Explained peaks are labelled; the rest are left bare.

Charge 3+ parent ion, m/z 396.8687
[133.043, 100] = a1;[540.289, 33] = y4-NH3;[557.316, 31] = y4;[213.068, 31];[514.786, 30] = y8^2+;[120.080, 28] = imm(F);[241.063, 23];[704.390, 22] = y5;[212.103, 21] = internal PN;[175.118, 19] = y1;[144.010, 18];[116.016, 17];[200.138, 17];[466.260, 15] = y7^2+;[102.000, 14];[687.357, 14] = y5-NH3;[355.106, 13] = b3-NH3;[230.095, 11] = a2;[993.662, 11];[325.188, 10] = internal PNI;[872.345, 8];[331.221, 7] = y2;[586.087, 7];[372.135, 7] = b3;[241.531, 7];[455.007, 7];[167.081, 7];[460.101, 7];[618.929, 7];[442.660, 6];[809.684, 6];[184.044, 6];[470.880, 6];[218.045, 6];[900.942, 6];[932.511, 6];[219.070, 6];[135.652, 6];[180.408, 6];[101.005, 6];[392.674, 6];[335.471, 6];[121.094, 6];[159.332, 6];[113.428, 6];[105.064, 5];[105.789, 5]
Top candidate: C[Carbamidomethyl]PNIFPERR - 0.99
Molecular formula: C51H81N17O14S; Matched intensity: 56%; From protein: Desmoglein-4 (DSG4, Q86SJ6); Organism: Homo sapiens; Measured neutral mass: 1187.584 Da; Stretches of unproven order: P6-E7

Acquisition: Species: Homo sapiens. Fragmentation by HCD.